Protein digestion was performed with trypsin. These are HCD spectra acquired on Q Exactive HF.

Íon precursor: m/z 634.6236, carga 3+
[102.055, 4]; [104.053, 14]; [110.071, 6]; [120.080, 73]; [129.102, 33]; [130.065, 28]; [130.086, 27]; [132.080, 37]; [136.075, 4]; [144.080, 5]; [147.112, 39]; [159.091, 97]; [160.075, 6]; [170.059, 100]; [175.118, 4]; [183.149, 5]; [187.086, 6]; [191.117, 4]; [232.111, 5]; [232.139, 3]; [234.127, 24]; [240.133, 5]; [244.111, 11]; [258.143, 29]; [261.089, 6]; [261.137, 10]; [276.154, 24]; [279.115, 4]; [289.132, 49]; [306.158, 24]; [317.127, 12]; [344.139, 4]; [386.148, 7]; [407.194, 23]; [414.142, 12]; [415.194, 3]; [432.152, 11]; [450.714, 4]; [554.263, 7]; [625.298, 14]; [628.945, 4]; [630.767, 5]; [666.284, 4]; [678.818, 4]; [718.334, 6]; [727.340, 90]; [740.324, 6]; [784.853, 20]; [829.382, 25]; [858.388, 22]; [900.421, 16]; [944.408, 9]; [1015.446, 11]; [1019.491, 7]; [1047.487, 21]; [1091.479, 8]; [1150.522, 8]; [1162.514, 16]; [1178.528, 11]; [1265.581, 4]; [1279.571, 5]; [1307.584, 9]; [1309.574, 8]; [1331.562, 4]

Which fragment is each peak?
y1+ +K: 147.112
y2+ +E: 276.154
y3+ +M: 407.194
y4+ +F: 554.263
y5+ +A: 625.298
y6+ +D: 740.324
y11++: 678.818
y12++ +P: 727.340
y13++ +D: 784.853
y14++ +F: 858.388
y1-H2O+: 129.102
y1-NH3+: 130.086
y2-H2O+: 258.143
y12-H2O++: 718.334
b10-NH3++: 630.767
b11-NH3+: 1331.562
b11-NH3++: 666.284
a2+: 306.158
parent-NH3+++: 628.945
int(ME): 261.089
int(FM): 279.115
Imm-E: 102.055
Imm-M: 104.053
Imm-F: 120.080
Imm-W: 159.091

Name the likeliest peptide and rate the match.
WFDPLRESMDAFMEK (0.99)